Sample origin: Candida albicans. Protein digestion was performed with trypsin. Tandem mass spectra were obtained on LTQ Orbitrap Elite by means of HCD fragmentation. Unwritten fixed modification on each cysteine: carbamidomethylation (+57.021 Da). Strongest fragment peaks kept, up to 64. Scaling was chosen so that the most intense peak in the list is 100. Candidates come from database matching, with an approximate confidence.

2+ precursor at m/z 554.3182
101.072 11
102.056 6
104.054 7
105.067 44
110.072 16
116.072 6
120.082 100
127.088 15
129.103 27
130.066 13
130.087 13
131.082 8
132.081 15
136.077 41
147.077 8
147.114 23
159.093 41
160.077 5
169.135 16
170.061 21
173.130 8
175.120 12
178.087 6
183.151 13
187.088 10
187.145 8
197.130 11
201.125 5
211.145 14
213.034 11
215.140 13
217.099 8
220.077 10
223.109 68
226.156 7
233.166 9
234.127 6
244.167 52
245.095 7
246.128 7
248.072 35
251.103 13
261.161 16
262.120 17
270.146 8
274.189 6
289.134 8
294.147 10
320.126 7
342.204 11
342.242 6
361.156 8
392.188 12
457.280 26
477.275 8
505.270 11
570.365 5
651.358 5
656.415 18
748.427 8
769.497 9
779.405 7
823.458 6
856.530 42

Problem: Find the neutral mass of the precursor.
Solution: 1106.622 Da, obtained as 2 × (m/z − 1.00728).

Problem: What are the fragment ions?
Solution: 147.114 = y(1)+ | 261.161 = y(2)+ | 457.280 = y(4)+ | 570.365 = y(5)+ | 262.120 = b(2)+ | 651.358 = b(5)+ | 129.103 = y(1)-H2O+ | 130.087 = y(1)-NH3+ | 245.095 = b(2)-NH3+ | 234.127 = a(2)+ | 120.082 = F immonium | 136.077 = Y immonium

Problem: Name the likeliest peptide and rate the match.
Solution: FNLYIPVNK [0.99]

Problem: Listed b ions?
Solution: b2 and b5.